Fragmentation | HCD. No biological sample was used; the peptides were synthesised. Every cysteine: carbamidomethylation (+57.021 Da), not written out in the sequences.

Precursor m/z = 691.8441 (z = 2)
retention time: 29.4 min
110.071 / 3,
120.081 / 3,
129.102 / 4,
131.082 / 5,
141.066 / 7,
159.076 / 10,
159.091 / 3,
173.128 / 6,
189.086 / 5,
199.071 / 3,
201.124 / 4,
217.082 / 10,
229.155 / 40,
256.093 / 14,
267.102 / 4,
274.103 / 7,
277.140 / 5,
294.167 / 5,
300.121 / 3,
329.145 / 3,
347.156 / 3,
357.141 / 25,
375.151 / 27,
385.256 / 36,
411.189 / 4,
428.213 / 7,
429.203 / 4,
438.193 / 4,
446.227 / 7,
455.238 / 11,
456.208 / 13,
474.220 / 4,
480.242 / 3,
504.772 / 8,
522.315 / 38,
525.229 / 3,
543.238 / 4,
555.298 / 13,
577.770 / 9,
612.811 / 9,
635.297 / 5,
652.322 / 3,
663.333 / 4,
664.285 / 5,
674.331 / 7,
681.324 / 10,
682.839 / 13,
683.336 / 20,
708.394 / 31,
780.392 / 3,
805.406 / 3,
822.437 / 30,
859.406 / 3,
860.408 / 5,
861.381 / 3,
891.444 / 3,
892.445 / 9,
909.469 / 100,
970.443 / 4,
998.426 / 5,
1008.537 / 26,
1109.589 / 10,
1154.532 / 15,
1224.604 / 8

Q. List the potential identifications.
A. GTDTVSNWHRPL 99%

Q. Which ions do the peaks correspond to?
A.
909.47 y7
229.16 y2
522.32 y4
385.26 y3
708.39 y5
822.44 y6
375.15 b4
1008.54 y8
357.14 b4-H2O
683.34 prec-NH3++
1154.53 b10
256.09 b3-H2O
682.84 prec-H2O++
456.21 b5-H2O
555.30 y9++
455.24 y7++
217.08 int(TD)
159.08 b2
1109.59 y9
892.45 y7-NH3
577.77 b10++
612.81 y10++
1224.60 y10
504.77 y8++
446.23 a5
274.10 b3
141.07 b2-H2O
173.13 int(TV-CO)
998.43 b9
131.08 a2
189.09 int(TD-CO)
294.17 int(HR)
663.33 y11++
474.22 b5
970.44 a9
201.12 int(TV)
543.24 b6-H2O
110.07 H immonium
199.07 int(TD-H2O)
347.16 a4
861.38 b8
159.09 W immonium
805.41 y6-NH3

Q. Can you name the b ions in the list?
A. b2, b3, b4, b5, b8, b9 and b10.

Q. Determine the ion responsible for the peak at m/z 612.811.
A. m/z 612.811 corresponds to y10++, i.e. the last 10 residues (DTVSNWHRPL), charge 2+.